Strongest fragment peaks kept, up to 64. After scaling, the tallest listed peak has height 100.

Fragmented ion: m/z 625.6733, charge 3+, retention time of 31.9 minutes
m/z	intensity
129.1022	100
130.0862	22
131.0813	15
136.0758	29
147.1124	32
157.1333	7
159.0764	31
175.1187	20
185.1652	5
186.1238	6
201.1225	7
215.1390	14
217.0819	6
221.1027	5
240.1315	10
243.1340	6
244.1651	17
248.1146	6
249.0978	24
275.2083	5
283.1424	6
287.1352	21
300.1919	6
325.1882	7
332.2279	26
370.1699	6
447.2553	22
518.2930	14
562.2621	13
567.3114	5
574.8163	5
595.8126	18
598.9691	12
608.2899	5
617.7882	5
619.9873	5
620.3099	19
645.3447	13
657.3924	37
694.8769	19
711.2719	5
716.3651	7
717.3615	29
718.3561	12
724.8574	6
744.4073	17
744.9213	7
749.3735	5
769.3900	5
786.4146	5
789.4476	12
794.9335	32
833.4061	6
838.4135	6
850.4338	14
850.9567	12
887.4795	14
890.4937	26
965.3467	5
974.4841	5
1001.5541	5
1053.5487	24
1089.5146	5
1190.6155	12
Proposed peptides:
1) TGQTVVVHYTGTLAN[Deamidated]GKK	firm, 99%
Formula: C82H135N23O27
Theoretical neutral mass: 1873.9898 Da
Backbone bonds with an ion: 15 of 17
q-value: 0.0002
Protein's organism: Nasonia vitripennis
Measured neutral mass: 1873.998 Da
Ion assignments:
129.1022 y1-H2O
794.9335 y15^2
147.1124 y1
159.0764 b2
136.0758 imm(Y)
332.2279 y3
890.4937 y9
1053.5487 y10
447.2553 y4
130.0862 y1-NH3
287.1352 b3
694.8769 y13^2
595.8126 y11^2
744.4073 y14^2
131.0813 a2
215.1390 internal TL
518.2930 y5
887.4795 y17^2
645.3447 y12^2
789.4476 y8
1190.6155 y11
201.1225 internal TV
186.1238 internal GK
370.1699 b4-H2O
300.1919 internal TVV
619.9873 prec-NH3^3
786.4146 y15-NH3^2
275.2083 y2

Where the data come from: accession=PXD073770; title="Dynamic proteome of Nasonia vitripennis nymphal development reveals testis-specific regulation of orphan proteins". Organism of origin: Nasonia vitripennis. Protease: trypsin. The instrument was Q Exactive HF.